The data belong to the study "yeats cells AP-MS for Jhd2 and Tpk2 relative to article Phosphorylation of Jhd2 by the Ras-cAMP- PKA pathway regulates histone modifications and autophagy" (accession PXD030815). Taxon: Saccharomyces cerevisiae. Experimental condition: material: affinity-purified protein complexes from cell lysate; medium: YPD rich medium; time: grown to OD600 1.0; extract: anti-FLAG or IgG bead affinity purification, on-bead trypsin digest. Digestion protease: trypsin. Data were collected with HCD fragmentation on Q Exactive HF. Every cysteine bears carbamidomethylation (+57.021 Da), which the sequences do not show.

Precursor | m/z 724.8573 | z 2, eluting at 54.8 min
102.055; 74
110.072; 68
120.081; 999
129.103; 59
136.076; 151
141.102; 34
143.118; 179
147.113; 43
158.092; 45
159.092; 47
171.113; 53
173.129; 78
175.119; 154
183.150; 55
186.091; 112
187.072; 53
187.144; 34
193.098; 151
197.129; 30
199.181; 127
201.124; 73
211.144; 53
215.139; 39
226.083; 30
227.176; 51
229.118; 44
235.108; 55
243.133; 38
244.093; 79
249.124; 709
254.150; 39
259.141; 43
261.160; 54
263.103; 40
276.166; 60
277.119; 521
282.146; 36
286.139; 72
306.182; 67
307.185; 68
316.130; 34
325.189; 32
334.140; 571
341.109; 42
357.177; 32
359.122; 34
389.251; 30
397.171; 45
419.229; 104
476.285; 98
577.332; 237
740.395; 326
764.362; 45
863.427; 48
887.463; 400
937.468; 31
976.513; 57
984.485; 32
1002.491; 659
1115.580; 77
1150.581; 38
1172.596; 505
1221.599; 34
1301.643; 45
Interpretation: FEGIDFYTSITR
Estimated confidence: 0.99
Modified residues: none
Calculated monoisotopic mass: 1447.6983 Da
Mass error: +1.2 ppm
Matched intensity: 79%
Matched peaks: 120.081 immonium F, 249.124 a2, 1002.491 y8, 334.140 b3, 277.119 b2, 1172.596 y10, 887.463 y7, 740.395 y6, 577.332 y5, 143.118 int. GI-28, 175.119 y1, 136.076 immonium Y, 476.285 y4, 173.129 int. SI-28, 1115.580 y9, 102.055 immonium E, 201.124 int. SI, 286.139 int. GID, 276.166 y2, 235.108 int. DF-28, 171.113 int. GI, 187.072 int. EG, 158.092 y1-17, 1301.643 y11, 229.118 int. ID, 259.141 y2-17, 263.103 int. DF, 215.139 int. IT, 316.130 b3-18, 187.144 int. IT-28, 984.485 y8-18, 389.251 y3, 197.129 int. IT-18